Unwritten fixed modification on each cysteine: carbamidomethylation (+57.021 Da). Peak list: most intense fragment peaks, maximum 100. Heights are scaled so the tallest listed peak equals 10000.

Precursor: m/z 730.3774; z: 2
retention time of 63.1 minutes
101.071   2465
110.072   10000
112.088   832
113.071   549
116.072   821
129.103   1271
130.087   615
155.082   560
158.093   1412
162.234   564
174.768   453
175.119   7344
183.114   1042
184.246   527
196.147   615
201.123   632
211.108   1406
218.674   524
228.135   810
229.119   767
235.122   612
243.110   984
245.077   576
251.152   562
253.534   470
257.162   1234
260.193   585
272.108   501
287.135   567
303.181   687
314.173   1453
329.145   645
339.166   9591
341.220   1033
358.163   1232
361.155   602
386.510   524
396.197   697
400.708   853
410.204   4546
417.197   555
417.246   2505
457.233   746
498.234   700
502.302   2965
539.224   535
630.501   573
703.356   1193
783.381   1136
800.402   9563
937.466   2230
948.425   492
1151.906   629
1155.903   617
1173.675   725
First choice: (-17.03)-QVQALHPGSQQQR
Confidence in the match: very high, 99%
Next best: none
PTMs: cyclisation to pyroglutamate on the N-terminus; Formula: C61H98N22O20; Error: +5.1 ppm; Matched intensity: 66%; Bond coverage: 8 of 12; Source protein: Uncharacterized protein (CHLRE_17g718750v5, A0A2K3CQ70); Residues: 651-663; Organism: Chlamydomonas reinhardtii; Observed mass: 1458.740 Da; Order taken from the database: Q1-V2, G8-Q11
Assigned peaks:
- H immonium, 110.072
- b3, 339.166
- y7, 800.402
- y1, 175.119
- b4, 410.204
- Q immonium, 101.071
- y8, 937.466
- y1-NH3, 158.093
- b2, 211.108
- y6, 703.356
- y7-NH3, 783.381
- a2, 183.114
- y7^2, 400.708
- R-NH3 immonium, 112.088
- internal VQ, 228.135
- internal PGSQQ, 498.234
- y2, 303.181
- internal LH, 251.152
- internal PG, 155.082

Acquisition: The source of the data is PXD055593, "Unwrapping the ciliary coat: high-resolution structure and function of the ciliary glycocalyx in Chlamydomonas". The material is from Chlamydomonas reinhardtii. The sample: strain: M32; genotype: wild type; material: isolated cilia. Proteolytic enzyme: trypsin. The peptide ions were fragmented by HCD; the mass spectrometer was Q Exactive HF.